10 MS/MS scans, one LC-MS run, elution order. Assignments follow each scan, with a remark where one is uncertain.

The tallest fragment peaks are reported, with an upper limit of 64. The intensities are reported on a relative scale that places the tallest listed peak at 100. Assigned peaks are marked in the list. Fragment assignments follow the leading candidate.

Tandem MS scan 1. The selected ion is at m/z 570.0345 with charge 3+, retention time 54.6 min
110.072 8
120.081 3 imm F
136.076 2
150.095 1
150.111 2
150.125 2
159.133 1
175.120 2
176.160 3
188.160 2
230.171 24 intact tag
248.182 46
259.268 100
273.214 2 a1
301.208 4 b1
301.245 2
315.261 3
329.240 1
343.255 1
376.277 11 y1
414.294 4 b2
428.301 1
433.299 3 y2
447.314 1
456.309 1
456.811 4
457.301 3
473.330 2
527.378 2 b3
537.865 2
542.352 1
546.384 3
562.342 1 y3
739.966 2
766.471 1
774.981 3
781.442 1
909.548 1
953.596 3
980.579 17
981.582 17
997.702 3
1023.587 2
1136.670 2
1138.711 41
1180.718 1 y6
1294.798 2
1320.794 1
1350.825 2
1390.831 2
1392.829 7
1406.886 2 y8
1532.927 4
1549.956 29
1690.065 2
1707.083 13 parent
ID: (+229.16)-AILFNK(+229.16)EGK(+229.16) as its M+1 isotope, probability 80%

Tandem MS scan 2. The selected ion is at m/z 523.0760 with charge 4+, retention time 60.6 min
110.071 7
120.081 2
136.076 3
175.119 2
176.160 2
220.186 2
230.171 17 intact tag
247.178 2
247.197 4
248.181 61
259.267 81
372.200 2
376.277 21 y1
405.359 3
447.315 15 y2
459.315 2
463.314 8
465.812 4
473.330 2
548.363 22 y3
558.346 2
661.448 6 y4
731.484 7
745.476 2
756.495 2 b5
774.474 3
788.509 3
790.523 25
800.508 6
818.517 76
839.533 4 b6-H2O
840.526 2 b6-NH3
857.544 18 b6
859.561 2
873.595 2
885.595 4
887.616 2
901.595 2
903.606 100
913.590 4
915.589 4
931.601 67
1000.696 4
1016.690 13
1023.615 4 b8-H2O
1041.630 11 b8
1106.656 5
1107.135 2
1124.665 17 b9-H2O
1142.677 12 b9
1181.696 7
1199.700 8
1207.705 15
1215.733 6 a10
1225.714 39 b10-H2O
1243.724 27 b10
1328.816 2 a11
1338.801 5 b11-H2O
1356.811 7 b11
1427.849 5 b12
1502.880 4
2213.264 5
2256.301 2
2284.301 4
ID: (+229.16)-RVSALTPSTTLAITAK(+229.16) as its M+1 isotope, probability 99%
Formula: C87[13C]8H168N22[15N]2O27
Species: Bacillus subtilis
Order not shown by the fragments: R1-L5, P7-S8

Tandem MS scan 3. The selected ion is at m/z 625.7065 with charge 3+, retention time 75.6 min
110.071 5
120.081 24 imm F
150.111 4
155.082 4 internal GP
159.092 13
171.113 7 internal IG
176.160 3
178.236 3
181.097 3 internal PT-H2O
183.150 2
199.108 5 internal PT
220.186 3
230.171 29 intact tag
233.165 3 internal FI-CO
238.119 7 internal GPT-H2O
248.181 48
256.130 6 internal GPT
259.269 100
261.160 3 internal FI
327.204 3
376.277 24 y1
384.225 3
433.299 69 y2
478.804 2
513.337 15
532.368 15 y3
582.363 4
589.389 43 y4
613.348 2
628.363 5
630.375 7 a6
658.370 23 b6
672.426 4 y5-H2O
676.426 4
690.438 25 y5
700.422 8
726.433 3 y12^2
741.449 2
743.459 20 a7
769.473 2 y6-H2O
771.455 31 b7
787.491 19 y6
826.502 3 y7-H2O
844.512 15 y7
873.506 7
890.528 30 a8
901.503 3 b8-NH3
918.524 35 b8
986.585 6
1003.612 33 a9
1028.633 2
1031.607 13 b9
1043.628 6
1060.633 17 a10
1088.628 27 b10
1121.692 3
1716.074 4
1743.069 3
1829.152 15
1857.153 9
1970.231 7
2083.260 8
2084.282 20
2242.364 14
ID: RPIGSFIFLGPTGVGK(+229.16), probability 99%
Formula: C86[13C]4H144N21[15N]O21
Species: Bacillus subtilis
Order not shown by the fragments: R1-G4, S5-F6

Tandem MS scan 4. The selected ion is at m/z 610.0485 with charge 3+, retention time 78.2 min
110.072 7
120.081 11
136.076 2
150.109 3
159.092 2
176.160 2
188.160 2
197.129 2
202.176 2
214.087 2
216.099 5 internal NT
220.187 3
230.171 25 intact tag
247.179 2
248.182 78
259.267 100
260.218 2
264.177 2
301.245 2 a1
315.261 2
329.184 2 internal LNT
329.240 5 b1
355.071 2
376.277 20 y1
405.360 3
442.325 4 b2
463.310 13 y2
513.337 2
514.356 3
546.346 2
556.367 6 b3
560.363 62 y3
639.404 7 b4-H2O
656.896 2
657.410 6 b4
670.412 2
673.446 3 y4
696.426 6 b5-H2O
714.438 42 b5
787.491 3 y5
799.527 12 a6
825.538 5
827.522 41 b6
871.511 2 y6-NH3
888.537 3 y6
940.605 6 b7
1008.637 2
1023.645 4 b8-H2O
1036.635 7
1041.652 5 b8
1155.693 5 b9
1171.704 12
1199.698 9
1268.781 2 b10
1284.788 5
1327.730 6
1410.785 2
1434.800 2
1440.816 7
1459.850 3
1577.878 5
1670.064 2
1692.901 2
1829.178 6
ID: (+229.16)-VLNTGLITNLPSK(+229.16), probability 99%
Formula: C77[13C]8H148N18[15N]2O23
Species: Bacillus subtilis
Order not shown by the fragments: none

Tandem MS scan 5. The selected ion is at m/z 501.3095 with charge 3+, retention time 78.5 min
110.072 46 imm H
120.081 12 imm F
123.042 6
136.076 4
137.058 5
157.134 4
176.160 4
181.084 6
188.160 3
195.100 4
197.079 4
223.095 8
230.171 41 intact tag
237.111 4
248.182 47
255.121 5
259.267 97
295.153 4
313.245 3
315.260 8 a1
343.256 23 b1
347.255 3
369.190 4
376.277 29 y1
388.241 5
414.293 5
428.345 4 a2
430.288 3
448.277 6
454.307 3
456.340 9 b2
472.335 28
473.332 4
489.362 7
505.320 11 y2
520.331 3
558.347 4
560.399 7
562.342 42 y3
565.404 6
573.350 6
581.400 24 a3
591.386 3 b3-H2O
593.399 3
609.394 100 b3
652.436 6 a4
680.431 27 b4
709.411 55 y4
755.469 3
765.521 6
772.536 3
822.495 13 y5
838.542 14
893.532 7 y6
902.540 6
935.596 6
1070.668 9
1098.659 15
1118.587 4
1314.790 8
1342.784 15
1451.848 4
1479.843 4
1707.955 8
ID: (+229.16)-LLH(+15.99)AIFGEK(+229.16), probability 70%

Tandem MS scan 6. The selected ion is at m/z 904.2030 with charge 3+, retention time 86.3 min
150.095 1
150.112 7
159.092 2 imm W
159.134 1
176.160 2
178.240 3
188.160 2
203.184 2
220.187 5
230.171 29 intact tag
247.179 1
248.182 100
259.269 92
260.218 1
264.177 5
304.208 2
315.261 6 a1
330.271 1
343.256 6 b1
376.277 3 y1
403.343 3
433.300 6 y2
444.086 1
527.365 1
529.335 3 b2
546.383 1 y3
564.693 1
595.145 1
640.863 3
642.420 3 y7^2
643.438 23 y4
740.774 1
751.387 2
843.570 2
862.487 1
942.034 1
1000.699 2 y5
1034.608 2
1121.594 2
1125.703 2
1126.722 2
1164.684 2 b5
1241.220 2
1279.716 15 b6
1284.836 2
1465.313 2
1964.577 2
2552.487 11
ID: (+229.16)-LWYK(+229.16)DDFPWK(+229.16)PIGK(+229.16) as its M+1 isotope, probability 99%
Formula: C122[13C]16H205N23[15N]4O28
Species: Bacillus subtilis
Order not shown by the fragments: Y3-D5, P8-W9

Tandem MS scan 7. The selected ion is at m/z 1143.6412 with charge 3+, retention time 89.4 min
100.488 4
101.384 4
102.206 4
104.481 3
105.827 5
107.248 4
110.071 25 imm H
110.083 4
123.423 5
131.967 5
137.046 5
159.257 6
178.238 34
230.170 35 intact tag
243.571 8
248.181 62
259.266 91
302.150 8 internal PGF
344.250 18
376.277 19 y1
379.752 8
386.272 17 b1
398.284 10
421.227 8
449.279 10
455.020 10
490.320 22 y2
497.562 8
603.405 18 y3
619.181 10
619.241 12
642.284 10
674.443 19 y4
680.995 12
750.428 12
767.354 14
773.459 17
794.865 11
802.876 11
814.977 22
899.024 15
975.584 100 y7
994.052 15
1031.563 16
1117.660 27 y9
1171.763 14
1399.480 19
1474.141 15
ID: (+229.16)-RPLATILGFSTTGM(+15.99)PAHELAAAPGFAINK(+229.16) as its M+2 isotope, probability 80%

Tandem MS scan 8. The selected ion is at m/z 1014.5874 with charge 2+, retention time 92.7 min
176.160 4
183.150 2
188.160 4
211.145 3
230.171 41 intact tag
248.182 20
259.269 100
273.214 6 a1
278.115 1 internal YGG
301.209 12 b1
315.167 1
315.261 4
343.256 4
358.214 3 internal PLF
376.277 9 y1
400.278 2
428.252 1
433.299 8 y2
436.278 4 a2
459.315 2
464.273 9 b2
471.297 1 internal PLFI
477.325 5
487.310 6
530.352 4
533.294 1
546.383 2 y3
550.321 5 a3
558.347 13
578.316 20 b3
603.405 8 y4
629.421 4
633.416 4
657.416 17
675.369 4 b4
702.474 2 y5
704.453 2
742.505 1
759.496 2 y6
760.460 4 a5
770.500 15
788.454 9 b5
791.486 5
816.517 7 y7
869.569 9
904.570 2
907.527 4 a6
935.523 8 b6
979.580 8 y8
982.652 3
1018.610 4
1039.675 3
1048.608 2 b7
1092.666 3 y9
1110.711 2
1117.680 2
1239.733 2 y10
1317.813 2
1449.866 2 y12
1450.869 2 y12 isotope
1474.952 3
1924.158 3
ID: (+229.16)-AYNPLFIYGGVGLGK(+229.16) as its M+1 isotope, probability 99%
Formula: C92[13C]8H153N19[15N]2O23
Species: Bacillus subtilis
Order not shown by the fragments: none

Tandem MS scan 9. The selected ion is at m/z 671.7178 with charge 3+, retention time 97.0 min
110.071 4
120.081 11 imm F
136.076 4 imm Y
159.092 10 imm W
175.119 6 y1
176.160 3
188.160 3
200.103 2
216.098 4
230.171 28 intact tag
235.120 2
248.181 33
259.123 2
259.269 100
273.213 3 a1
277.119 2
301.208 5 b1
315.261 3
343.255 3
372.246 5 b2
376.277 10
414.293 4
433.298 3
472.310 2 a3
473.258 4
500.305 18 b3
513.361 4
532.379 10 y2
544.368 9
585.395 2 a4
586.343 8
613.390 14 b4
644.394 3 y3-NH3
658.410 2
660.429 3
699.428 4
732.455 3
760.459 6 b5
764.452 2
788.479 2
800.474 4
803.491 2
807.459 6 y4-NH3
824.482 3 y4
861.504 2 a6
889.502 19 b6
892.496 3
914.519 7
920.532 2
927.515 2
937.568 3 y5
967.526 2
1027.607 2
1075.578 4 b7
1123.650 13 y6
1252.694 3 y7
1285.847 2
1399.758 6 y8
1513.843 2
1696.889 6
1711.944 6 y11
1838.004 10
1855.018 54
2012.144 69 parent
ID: (+229.16)-AAQIFEWLYEK(+229.16)R as its M+1 isotope, probability 99%
Formula: C90[13C]8H148N20[15N]2O23
Species: Bacillus subtilis
Order not shown by the fragments: Y9-E10

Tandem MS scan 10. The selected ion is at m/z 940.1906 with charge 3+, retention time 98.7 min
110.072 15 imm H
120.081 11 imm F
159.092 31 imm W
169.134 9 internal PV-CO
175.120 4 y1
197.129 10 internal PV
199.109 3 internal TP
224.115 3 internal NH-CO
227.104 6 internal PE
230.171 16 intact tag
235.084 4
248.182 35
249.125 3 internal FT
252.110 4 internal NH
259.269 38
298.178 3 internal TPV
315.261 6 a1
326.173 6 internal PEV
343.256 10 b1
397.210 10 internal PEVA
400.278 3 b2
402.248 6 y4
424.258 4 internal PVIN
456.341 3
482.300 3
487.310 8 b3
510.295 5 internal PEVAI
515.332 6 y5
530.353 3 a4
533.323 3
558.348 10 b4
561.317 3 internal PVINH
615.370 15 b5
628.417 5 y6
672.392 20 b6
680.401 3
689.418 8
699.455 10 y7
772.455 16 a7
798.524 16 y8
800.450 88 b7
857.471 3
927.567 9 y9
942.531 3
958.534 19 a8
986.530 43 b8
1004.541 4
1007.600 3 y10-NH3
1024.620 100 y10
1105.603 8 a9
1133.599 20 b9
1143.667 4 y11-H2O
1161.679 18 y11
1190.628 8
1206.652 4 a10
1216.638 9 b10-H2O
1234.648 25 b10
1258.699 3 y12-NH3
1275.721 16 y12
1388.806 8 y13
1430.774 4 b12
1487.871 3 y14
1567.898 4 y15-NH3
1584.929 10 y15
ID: (+229.16)-IGSAGGQWFTPVINHPEVAILGIGR, probability 99%
Formula: C127[13C]4H205N34[15N]O34
Species: Bacillus subtilis
Order not shown by the fragments: G22-G24

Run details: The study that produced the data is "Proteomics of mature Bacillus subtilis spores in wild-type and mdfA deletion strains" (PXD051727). The sample was sourced from Bacillus subtilis PY79. Sample details: strain: PY79; material: mature spores; extract: high pH reversed-phase peptide fraction; fraction: 8. Cleaved with trypsin. Acquired on Orbitrap Fusion.